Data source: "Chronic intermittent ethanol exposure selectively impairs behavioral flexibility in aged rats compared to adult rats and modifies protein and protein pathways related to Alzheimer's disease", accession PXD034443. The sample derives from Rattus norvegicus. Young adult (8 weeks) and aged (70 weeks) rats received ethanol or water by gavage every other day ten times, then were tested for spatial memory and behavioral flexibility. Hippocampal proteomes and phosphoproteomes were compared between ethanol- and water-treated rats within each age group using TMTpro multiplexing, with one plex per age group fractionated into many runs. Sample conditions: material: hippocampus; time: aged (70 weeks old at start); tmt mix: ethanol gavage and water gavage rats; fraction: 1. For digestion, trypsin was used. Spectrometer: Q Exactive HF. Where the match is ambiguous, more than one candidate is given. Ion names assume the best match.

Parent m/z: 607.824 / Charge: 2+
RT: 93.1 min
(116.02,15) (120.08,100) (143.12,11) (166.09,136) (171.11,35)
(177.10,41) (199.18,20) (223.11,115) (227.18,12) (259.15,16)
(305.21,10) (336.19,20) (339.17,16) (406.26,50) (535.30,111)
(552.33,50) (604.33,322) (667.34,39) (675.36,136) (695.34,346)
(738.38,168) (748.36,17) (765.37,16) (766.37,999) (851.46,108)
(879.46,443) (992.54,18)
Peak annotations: 166.09 (y1), 223.11 (y2), 336.19 (y3), 406.26 (b1), 535.30 (b2), 695.34 (b3), 766.37 (b4), 879.46 (b5), 992.54 (b6), 748.36 (b4-H2O), 667.34 (a3), 738.38 (a4), 851.46 (a5), 143.12 (internal LG-CO), 171.11 (internal LG), 199.18 (internal LL-CO), 227.18 (internal LL), 120.08 (imm. F), 305.21 (whole tag)
Putative peptide: (tmtpro)-TEC(cam)ALLGF
Confidence: 0.99
Calculated monoisotopic mass: 1213.6338 Da
Order not shown by the fragments: none